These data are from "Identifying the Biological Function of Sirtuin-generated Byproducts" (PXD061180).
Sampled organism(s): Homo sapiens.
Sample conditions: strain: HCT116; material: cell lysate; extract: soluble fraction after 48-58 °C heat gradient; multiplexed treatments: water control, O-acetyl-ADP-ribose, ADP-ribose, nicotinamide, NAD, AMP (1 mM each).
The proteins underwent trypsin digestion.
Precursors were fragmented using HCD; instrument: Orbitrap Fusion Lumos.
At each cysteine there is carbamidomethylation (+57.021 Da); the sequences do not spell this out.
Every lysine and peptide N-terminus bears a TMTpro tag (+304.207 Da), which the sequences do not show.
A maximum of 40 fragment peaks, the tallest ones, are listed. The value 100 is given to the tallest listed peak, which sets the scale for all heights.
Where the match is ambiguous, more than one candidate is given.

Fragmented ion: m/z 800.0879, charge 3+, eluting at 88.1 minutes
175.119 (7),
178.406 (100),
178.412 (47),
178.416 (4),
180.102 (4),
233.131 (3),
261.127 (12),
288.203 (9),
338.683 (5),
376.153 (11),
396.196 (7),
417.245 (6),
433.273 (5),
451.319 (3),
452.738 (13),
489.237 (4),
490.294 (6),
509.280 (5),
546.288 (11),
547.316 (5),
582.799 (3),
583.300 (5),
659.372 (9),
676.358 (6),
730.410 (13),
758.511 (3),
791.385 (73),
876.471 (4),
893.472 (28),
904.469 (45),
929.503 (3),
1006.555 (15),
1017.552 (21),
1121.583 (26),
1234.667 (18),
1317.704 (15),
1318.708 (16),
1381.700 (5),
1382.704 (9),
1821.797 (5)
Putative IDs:
1) GAGGEDLIM[+15.9949]LDIYAIEELR (99%)
Formula: C99[13C]7H173N23[15N]2O35S
Backbone bonds with an ion: 17 of 18
Protein match: Alanine--tRNA ligase, cytoplasmic (AARS1, P49588)
Protein positions: 456-474
Species: Homo sapiens
Observed mass: 2397.242 Da
Fragment annotation: {"175.119": "y1", "233.131": "int(IM[+15.9949]-CO)", "261.127": "int(IM[+15.9949])", "288.203": "y2", "376.153": "int(M[+15.9949]LD)", "417.245": "y3", "433.273": "b2", "489.237": "int(DLIM[+15.9949])", "490.294": "b3", "546.288": "y4", "547.316": "b4", "659.372": "y5", "676.358": "b5", "730.410": "y6", "791.385": "b6", "876.471": "a7", "893.472": "y7", "904.469": "b7", "1006.555": "y8", "1017.552": "b8", "1121.583": "y9", "1234.667": "y10", "1317.704": "y11-CH4SO", "1318.708": "y11-CH4SO 13C", "1381.700": "y11", "1382.704": "y11 13C"}